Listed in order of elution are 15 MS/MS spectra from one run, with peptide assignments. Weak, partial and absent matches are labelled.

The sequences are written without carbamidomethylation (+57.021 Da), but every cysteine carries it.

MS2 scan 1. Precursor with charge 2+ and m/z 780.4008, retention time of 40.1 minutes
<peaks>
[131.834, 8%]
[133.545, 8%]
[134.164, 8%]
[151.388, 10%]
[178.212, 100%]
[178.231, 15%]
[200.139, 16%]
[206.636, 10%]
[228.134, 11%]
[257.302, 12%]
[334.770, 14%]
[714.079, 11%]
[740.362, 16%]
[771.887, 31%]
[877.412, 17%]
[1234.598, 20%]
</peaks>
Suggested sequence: NLVNK[+114.0429]HSETFTR
Conf.: fairly high, 90%
Explained peaks:
a2 200.139
b2 228.134
y6 740.362
precursor-NH3++ 771.887
y7 877.412

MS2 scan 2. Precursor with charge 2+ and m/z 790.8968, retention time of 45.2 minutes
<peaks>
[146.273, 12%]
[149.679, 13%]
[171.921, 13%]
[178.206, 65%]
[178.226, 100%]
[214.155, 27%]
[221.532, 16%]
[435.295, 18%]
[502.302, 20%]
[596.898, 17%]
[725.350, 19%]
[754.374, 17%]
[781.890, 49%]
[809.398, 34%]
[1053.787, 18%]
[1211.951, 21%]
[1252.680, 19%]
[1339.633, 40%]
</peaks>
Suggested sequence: QISSNK[+114.0429]CFGGLQK
Conf.: fairly high, 90%
Explained peaks:
a2 214.155
y5 502.302
b6-H2O 754.374
precursor-H2O++ 781.890
y7 809.398
y11 1339.633

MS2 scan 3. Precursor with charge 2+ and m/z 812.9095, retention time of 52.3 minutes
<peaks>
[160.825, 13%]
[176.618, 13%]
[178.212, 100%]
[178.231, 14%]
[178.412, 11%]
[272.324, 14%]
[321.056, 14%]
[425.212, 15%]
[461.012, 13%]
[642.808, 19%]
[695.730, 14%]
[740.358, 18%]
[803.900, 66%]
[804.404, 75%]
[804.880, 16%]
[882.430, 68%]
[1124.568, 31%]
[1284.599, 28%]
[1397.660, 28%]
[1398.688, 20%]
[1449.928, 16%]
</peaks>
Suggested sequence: QVLCK[+114.0429]AAESVYSR
Conf.: high, 99%
Explained peaks:
y3 425.212
y10++ 642.808
y6 740.358
precursor-H2O++ 803.900
precursor-NH3++ 804.404
y8 882.430
y9 1124.568
y10 1284.599

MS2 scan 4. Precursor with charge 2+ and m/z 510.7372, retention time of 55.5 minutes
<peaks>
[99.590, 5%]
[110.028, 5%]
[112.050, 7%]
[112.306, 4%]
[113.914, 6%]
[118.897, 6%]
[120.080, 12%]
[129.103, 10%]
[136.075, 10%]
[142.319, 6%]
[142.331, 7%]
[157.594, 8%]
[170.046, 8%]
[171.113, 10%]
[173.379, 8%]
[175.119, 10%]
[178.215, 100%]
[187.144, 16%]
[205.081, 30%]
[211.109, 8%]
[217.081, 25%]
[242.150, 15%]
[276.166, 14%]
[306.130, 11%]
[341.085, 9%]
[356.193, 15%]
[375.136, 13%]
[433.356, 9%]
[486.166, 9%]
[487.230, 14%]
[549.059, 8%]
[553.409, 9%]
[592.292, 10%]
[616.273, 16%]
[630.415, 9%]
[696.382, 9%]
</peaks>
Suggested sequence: LQNMEVTDA
Conf.: high, 99%
Explained peaks:
y2 205.081
b2 242.150
y3 306.130
b3 356.193
int(NME) 375.136
b4 487.230
b5 616.273

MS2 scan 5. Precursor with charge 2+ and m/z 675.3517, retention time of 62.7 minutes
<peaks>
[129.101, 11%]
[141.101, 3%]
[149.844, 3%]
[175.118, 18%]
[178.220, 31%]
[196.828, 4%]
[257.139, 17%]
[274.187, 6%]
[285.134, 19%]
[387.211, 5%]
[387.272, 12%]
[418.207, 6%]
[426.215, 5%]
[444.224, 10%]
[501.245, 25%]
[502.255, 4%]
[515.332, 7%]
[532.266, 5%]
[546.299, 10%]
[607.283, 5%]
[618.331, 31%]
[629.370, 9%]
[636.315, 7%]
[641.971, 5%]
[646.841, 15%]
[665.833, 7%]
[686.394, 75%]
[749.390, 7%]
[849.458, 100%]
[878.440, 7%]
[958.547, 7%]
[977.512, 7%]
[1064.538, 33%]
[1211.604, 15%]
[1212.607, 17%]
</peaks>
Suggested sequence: [-17.0265]-QFK[+114.0429]YGNQLVR
Conf.: high, 99%
Explained peaks:
y1 175.118
y2 274.187
y3 387.272
b3 501.245
y4 515.332
y8++ 546.299
y5 629.370
y6 686.394
y7 849.458
Likely interfering peptide: HFSVEGQLEFR, 2+, precursor 674.84. Ions: b2 285.134, y6 749.390, y7 878.440, y8 977.512, y9 1064.538, y10 1211.604

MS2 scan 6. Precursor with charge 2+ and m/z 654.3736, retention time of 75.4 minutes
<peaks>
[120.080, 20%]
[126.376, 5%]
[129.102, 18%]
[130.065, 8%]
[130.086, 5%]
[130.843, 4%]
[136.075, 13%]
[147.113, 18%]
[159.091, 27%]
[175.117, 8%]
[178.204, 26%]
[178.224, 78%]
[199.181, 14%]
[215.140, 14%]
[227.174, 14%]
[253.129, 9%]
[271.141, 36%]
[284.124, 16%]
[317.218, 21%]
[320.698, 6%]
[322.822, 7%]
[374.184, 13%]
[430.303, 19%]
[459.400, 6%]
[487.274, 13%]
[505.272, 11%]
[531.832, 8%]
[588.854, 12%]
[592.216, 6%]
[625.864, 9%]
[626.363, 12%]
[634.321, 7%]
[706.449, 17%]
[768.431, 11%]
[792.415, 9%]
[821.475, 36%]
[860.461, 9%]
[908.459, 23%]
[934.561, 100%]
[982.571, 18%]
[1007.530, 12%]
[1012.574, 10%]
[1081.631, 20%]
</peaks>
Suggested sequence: MK[+114.0429]LDYILGLK
Conf.: high, 99%
Explained peaks:
y1-H2O 129.102
y1-NH3 130.086
Imm-Y 136.075
y1 147.113
y3 317.218
b2 374.184
y4 430.303
b3 487.274
y9++ 588.854
int(K[+114.0429]LDY) 634.321
y6 706.449
y7 821.475
y8 934.561

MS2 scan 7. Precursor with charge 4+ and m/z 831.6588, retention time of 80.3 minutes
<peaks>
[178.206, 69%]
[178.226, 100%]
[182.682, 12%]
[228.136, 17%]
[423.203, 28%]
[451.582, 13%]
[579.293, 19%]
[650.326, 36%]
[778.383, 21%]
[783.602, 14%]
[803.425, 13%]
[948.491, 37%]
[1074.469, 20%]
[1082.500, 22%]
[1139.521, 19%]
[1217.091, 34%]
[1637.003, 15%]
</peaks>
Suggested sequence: DPQGLGLHFYK[+114.0429]HGEPEEDIVGLQAFQER
Conf.: low, 60%
Competing matches: another sequence or form [low, 40%]
Explained peaks:
int(GLG) 228.136
y4 579.293
y5 650.326
y6 778.383
y8 948.491
b18++ 1082.500
b21++ 1217.091

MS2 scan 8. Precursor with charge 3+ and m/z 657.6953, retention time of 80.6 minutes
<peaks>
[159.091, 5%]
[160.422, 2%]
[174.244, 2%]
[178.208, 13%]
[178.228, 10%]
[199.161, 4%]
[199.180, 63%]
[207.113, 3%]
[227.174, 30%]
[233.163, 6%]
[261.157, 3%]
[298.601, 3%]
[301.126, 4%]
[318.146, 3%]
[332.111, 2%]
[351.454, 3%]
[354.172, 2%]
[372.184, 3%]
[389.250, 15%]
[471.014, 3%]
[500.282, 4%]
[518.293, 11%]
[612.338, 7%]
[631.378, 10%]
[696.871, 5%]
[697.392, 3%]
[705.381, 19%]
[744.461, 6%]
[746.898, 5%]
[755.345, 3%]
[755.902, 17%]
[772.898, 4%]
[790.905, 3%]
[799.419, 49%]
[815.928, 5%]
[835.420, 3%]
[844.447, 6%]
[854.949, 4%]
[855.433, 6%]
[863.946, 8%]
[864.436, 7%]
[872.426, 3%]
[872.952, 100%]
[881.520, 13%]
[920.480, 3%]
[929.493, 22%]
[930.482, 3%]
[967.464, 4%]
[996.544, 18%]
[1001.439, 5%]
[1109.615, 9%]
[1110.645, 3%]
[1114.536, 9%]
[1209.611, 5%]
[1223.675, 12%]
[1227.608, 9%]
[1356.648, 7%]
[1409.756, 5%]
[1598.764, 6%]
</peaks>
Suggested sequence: ILFSTWNLDHIIEK[+114.0429]K
Conf.: low, 55%
Competing matches: ILFSTWNLDHIIEKK[+114.0429] [low, 45%]
These differ only in where the modification sits.
Explained peaks under the best match:
Imm-W 159.091
a2 199.180
b2 227.174
int(LF-CO) 233.163
int(LF) 261.157
int(WN) 301.126
int(EK[+114.0429]) 372.184
y2 389.250
y3-H2O 500.282
y3 518.293
y9++ 612.338
y4 631.378
y10-NH3++ 696.871
y10++ 705.381
y5 744.461
y11-H2O++ 746.898
y11++ 755.902
y12-NH3++ 790.905
y12++ 799.419
y13-H2O++ 863.946
y13-NH3++ 864.436
y13++ 872.952
y6 881.520
y14-H2O++ 920.480
y14++ 929.493
y7 996.544
y8 1109.615
b10-H2O 1209.611
y9 1223.675
b10 1227.608
y10 1409.756

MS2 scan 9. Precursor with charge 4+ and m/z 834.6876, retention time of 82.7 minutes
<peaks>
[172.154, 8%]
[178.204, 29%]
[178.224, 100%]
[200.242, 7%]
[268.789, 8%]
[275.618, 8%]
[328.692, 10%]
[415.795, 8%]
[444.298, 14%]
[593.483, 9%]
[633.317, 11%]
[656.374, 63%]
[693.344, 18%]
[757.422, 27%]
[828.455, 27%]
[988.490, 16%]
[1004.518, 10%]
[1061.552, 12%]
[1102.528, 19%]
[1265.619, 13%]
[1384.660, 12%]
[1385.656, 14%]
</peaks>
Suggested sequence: ALTEELHQK[+114.0429]VSEEAKSILLNCATPDAVVR
Conf.: low, 45%
Competing matches: ALTEELHQKVSEEAK[+114.0429]SILLNCATPDAVVR [low, 45%]
These differ only in where the modification sits.
Explained peaks under the best match:
y6++ 328.692
y4 444.298
y6 656.374
y7 757.422
y8 828.455
y9 988.490
b17++ 1004.518
y10 1102.528

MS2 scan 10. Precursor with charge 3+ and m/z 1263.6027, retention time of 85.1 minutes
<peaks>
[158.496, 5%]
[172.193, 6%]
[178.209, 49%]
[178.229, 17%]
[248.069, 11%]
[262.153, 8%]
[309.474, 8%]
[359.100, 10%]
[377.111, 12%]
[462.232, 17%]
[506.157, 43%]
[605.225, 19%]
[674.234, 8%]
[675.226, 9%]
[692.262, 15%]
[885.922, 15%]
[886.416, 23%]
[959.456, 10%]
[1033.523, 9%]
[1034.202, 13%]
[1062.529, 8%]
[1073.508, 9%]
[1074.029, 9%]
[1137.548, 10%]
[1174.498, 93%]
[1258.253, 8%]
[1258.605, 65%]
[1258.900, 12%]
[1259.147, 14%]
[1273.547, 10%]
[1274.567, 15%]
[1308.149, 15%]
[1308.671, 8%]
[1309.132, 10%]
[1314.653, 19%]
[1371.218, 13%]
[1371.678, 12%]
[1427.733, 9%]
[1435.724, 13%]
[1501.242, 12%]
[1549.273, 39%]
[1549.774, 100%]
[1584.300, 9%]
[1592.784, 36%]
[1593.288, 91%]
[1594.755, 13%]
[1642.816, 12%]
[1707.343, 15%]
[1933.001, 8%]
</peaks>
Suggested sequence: CSEEVSPMQLIK[+114.0429]QNIFGPSQKVPGGEQEDAESR
Conf.: medium, 80%
Competing matches: CSEEVSPMQLIKQNIFGPSQK[+114.0429]VPGGEQEDAESR [very low, 10%]
These differ only in where the modification sits.
Explained peaks under the best match:
b2 248.069
y2 262.153
b3-H2O 359.100
b3 377.111
y4 462.232
b4 506.157
b5 605.225
b6-H2O 674.234
b6 692.262
y17++ 885.922
y17++ M+1 886.416
y18++ 959.456
y11 1174.498
b21++ 1258.605
y12 1273.547
b11 1274.567
b22++ 1308.149
y23++ 1314.653
y24++ 1371.218
y27++ 1549.273
y27++ M+1 1549.774
y28-NH3++ 1584.300
y28++ 1592.784
y28++ M+1 1593.288

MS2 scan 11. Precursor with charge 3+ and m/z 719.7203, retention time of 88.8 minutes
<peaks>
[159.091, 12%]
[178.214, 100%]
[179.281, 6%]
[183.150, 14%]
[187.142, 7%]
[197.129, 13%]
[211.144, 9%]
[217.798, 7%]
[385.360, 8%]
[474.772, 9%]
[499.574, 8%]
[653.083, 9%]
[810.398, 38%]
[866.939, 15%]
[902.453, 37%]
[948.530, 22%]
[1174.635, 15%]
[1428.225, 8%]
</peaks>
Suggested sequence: LTLPIPSTCPEPFAK[+114.0429]LMK
Conf.: low, 50%
Competing matches: LTLPIPSTCPEPFAKLMK[+114.0429] [very low, 10%]; another sequence or form [low, 40%]
These differ only in where the modification sits.
Explained peaks under the best match:
a2 187.142
b2-H2O 197.129
y7++ 474.772
y13++ 810.398
y14++ 866.939
y7 948.530
y9 1174.635

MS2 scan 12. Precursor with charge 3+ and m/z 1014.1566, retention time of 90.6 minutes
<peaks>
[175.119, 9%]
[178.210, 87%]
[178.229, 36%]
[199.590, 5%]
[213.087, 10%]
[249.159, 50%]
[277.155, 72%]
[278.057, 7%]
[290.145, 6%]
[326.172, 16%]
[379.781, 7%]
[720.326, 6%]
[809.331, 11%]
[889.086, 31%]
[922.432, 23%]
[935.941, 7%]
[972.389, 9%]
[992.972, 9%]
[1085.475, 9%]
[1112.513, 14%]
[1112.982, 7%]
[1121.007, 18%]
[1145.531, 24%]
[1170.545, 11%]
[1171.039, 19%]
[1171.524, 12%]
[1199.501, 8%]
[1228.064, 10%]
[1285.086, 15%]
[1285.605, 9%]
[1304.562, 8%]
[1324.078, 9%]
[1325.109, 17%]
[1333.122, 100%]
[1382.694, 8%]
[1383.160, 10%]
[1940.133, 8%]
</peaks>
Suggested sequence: YLVPDLVQEYIEK[+114.0429]HNLYSSESEDR
Conf.: fairly high, 90%
Explained peaks:
y1 175.119
int(PD) 213.087
a2 249.159
b2 277.155
y2 290.145
int(PDL) 326.172
y7 809.331
y21+++ 889.086
y8 972.389
y9 1085.475
y17++ 1121.007
y18++ 1170.545
y18++ M+1 1171.039
y21++ 1333.122

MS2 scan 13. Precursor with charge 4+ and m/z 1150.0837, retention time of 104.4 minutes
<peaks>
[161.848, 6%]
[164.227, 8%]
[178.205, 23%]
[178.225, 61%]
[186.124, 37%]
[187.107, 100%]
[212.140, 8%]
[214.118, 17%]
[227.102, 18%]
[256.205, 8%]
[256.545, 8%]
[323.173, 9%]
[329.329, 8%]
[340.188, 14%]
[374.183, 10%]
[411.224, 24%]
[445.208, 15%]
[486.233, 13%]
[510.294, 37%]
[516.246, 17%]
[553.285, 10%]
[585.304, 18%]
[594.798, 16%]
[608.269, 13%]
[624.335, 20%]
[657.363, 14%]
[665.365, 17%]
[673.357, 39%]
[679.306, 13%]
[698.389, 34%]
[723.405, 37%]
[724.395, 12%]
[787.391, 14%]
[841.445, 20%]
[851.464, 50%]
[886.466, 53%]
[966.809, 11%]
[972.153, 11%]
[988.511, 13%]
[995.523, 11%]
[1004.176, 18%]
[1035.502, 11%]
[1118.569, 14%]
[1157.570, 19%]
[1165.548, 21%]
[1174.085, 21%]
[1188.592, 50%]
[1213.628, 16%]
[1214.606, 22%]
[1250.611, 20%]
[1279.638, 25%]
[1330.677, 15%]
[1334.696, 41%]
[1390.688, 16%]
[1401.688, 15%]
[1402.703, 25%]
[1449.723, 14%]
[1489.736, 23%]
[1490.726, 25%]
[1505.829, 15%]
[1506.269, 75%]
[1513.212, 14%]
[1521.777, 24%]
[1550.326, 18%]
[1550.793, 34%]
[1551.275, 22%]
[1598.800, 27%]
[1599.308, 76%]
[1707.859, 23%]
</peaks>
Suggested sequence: NVPEIAVYPAFEAPPQYVLPTYEMAVK[+114.0429]MPEKEPPPPYLPA
Conf.: fairly high, 85%
Competing matches: NVPEIAVYPAFEAPPQYVLPTYEMAVKMPEK[+114.0429]EPPPPYLPA [very low, 5%]
These differ only in where the modification sits.
Explained peaks under the best match:
a2 186.124
y2 187.107
b2 214.118
int(PPQ) 323.173
int(PEI) 340.188
int(PEIA) 411.224
int(PAFE) 445.208
int(PPQY) 486.233
int(PEIAV) 510.294
int(PAFEA) 516.246
int(PPQYV) 585.304
b6 624.335
y6 657.363
int(PPPPYL) 665.365
int(PEIAVY) 673.357
int(PPQYVL) 698.389
b7 723.405
y8 851.464
b8 886.466
b12 1330.677
y12 1334.696
b13 1401.688
b13 M+1 1402.703
y27++ 1598.800
y27++ M+1 1599.308
y14 1707.859

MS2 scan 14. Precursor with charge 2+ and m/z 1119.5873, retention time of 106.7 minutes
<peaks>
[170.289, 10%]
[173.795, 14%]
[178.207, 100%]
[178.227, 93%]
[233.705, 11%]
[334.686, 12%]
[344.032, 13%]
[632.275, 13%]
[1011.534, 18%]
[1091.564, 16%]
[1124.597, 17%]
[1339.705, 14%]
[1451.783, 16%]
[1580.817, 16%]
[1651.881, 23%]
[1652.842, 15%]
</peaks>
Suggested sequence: SGEVTLAEIDVIFK[+114.0429]DFVNK
Conf.: medium, 80%
Competing matches: SGEVTLAEIDVIFKDFVNK[+114.0429] [very low, 5%]
These differ only in where the modification sits.
Explained peaks under the best match:
y7 1011.534
y8 1124.597
y11 1451.783
y12 1580.817
y13 1651.881

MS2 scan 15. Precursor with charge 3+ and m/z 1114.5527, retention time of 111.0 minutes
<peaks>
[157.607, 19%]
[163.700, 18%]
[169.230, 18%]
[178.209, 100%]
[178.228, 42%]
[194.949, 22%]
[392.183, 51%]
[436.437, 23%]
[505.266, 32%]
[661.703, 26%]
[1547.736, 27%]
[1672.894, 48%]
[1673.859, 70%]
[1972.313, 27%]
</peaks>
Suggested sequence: DLYLISQMDSDQFIPIWTVANMEEIK[+114.0429]K
Conf.: low, 55%
Competing matches: DLYLISQMDSDQFIPIWTVANMEEIKK[+114.0429] [very low, 5%]; another sequence or form [low, 40%]
These differ only in where the modification sits.
Explained peaks under the best match:
b3 392.183
b4 505.266
y13 1672.894

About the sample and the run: Sample organism: Homo sapiens. HEK293T lysates trypsin-digested; K-ε-GG ubiquitin remnant peptides enriched (PTMScan kit); EASY-nLC 1200 C18 120-min gradient; Orbitrap Fusion Lumos DDA, HCD 30%. Sample details: strain: HEK293T; material: cells; genotype: mysterin RZ finger mutant (H4509A) overexpression; extract: K-ε-GG ubiquitin remnant peptide enrichment. The enzyme used for digestion was trypsin. Which instrument and fragmentation? Orbitrap Fusion Lumos and HCD.